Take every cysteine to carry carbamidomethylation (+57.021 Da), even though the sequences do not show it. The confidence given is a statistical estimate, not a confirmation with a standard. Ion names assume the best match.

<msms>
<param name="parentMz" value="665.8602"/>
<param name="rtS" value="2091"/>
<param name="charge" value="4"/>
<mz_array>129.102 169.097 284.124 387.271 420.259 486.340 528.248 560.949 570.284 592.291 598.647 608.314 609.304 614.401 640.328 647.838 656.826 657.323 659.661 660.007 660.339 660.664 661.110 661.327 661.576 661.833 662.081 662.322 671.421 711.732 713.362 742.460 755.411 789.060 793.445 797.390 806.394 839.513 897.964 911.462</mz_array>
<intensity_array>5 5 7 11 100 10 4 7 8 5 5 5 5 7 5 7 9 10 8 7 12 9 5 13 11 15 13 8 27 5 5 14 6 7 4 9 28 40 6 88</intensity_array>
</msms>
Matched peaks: {"y8 2+": 420.259, "b18 2+": 911.462, "y8": 839.513, "b16 2+": 806.394, "y6": 671.421, "y7": 742.460, "y3": 387.271, "y4": 486.340, "b16-H2O 2+": 797.390, "b17 3+": 570.284, "b3": 284.124, "y5": 614.401, "y22 3+": 755.411, "y21 3+": 711.732, "internal PA": 169.097, "b19 3+": 640.328, "b5": 528.248}
Ranked matches: {"GPELMGPSESKPRGTSPLPAGQVLVR": "probable"}
Chemical formula: C115H194N34O36S | Calculated mass: 2659.4116 Da | Neutral mass: 2659.412 Da

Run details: Experimental condition: run type: standard. The fragments were produced by HCD. No biological sample was used; the peptides were synthesised.